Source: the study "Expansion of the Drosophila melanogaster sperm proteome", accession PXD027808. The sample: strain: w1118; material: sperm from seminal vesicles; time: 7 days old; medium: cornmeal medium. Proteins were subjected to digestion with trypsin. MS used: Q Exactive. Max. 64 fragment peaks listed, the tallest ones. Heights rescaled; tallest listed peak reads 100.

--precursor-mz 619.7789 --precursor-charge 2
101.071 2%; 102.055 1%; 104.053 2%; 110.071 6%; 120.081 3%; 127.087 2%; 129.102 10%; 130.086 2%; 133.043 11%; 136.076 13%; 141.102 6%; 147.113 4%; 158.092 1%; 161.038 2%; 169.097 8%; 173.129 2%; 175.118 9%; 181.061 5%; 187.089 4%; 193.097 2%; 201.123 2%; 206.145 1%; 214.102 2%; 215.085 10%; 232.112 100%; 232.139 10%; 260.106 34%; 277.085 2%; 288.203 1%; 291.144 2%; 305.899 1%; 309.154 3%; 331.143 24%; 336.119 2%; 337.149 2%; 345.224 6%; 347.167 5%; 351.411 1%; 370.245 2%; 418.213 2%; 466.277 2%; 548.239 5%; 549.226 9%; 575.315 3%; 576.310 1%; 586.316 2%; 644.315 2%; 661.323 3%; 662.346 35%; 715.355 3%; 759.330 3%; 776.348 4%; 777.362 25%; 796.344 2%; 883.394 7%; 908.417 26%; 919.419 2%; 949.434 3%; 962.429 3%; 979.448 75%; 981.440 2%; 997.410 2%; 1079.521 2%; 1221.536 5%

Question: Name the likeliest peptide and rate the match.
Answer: {"C[Carbamidomethyl]VAMDSTEGLR": "firm, 99%"}

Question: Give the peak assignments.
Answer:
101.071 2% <?>; 102.055 1% <Imm-E>; 104.053 2% <Imm-M>; 110.071 6% <?>; 120.081 3% <?>; 127.087 2% <?>; 129.102 10% <?>; 130.086 2% <?>; 133.043 11% <a1>; 136.076 13% <?>; 141.102 6% <?>; 147.113 4% <?>; 158.092 1% <y1-NH3>; 161.038 2% <?>; 169.097 8% <?>; 173.129 2% <?>; 175.118 9% <y1>; 181.061 5% <?>; 187.089 4% <?>; 193.097 2% <?>; 201.123 2% <?>; 206.145 1% <?>; 214.102 2% <?>; 215.085 10% <?>; 232.112 100% <a2>; 232.139 10% <?>; 260.106 34% <b2>; 277.085 2% <?>; 288.203 1% <y2>; 291.144 2% <?>; 305.899 1% <?>; 309.154 3% <?>; 331.143 24% <b3>; 336.119 2% <?>; 337.149 2% <?>; 345.224 6% <y3>; 347.167 5% <?>; 351.411 1% <?>; 370.245 2% <?>; 418.213 2% <?>; 466.277 2% <?>; 548.239 5% <?>; 549.226 9% <?>; 575.315 3% <y5>; 576.310 1% <?>; 586.316 2% <?>; 644.315 2% <?>; 661.323 3% <?>; 662.346 35% <y6>; 715.355 3% <?>; 759.330 3% <?>; 776.348 4% <?>; 777.362 25% <?>; 796.344 2% <?>; 883.394 7% <?>; 908.417 26% <y8>; 919.419 2% <?>; 949.434 3% <?>; 962.429 3% <y9-NH3>; 979.448 75% <y9>; 981.440 2% <?>; 997.410 2% <?>; 1079.521 2% <?>; 1221.536 5% <?>

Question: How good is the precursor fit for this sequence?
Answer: Expected m/z 619.7788; deviation +0.1 ppm.

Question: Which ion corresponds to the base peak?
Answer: The signal at m/z 232.112 is annotated a2: the first 2 residues (CV), charge 1+, minus CO.